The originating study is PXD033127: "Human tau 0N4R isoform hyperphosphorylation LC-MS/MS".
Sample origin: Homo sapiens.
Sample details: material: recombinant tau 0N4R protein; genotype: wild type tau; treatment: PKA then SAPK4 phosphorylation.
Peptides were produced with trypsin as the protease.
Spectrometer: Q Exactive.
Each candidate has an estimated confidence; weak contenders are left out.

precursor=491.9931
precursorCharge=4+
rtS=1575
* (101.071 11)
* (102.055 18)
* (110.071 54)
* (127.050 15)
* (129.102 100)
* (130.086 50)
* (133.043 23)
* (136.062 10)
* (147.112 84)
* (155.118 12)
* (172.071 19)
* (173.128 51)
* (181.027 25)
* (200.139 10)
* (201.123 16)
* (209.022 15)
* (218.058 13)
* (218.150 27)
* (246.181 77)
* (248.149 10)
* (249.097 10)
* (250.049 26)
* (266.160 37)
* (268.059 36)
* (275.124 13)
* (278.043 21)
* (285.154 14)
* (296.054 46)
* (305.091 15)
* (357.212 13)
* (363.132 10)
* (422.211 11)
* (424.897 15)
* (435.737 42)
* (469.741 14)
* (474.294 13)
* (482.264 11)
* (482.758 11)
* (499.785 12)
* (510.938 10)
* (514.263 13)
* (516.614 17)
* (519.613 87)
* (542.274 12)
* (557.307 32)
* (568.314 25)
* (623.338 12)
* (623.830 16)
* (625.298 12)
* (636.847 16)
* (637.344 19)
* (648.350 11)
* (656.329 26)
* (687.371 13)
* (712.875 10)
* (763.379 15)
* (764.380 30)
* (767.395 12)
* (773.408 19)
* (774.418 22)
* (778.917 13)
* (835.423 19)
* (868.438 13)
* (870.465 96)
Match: C[Trioxidation]GSLGNIHHKPGGGQVEVK
Estimated probability: 85%
Competing matches: -
Mods: trioxidation on C1
Elemental formula: C81H133N27O28S
Theoretical neutral mass: 1963.9534 Da
Matched intensity: 70%
Bonds covered: 11 of 18
Protein: Microtubule-associated protein tau (MAPT, P10636)
Species: Homo sapiens
Explained peaks:
mz,ion
101.071,Imm-Q
102.055,Imm-E
110.071,Imm-H
129.102,y1-H2O+
130.086,y1-NH3+
147.112,y1+
172.071,internal GN
173.128,internal SL-CO
181.027,a2+
201.123,internal SL
209.022,b2+
246.181,y2+
266.160,internal HK
268.059,a3+
275.124,internal HH
278.043,b3-H2O+
285.154,internal LGN
296.054,b3+
357.212,y3-H2O+
422.211,internal GNIH
424.897,y12+++
435.737,y9++
474.294,y4+
499.785,y10++
519.613,y15+++
557.307,y16+++
568.314,y11++
636.847,y12++
637.344,y12++ isotope
773.408,y8+
778.917,y15++
870.465,y9+